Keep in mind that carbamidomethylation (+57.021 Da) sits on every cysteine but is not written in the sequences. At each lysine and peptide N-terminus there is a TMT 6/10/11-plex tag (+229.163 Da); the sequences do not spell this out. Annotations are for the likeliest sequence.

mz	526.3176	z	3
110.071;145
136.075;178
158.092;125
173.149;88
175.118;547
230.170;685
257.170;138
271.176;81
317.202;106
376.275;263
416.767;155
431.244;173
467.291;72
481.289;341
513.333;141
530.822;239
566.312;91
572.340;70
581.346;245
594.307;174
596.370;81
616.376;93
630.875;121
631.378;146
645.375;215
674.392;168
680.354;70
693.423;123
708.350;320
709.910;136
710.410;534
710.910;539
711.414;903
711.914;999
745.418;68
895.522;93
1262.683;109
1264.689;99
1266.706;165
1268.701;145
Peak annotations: 175.118 is y1 +R; 616.376 is y5; 745.418 is y6 +E; 630.875 is y9++ +SAK; 317.202 is b1 +S; 416.767 is b4++ +SAK; 481.289 is b5++ +E; 530.822 is b6++ +V; 581.346 is b7++ +T; 645.375 is b8++ +Q; 158.092 is y1-NH3; 271.176 is y2-NH3; 572.340 is b7-H2O++; 230.170 is cleaved tag; 631.378 is y9++ M+1
Best match: SSAKEVTQLR
Confidence in the match: 0.99
Alternative assignments: n/a
Monoisotopic mass: 1575.9350 Da; Precursor mass error: -2.6 ppm; Share of listed intensity explained: 35%; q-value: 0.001; Protein match: Keratin, type I cytoskeletal 9 (KRT9, P35527); Specificity: one end was not made by the enzyme; Order not shown by the fragments: S2-K4

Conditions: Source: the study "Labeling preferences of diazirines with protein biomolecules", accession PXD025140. Species: Homo sapiens. Probe-treated SK-N-SH cells UV-irradiated, lysed, biotin-tagged, streptavidin-enriched, on-bead trypsin digestion, TMT labelling, fractionation; nanoLC C18 (PepMap, 120 min gradient), Orbitrap Fusion HCD data-dependent MS/MS. Sample details: strain: SK-N-SH; material: cells; extract: streptavidin enrichment of probe-labelled proteins, tryptic peptides; fraction: fraction 3. Digestion: trypsin. The mass spectrometer used was Orbitrap Fusion, with HCD as the fragmentation method.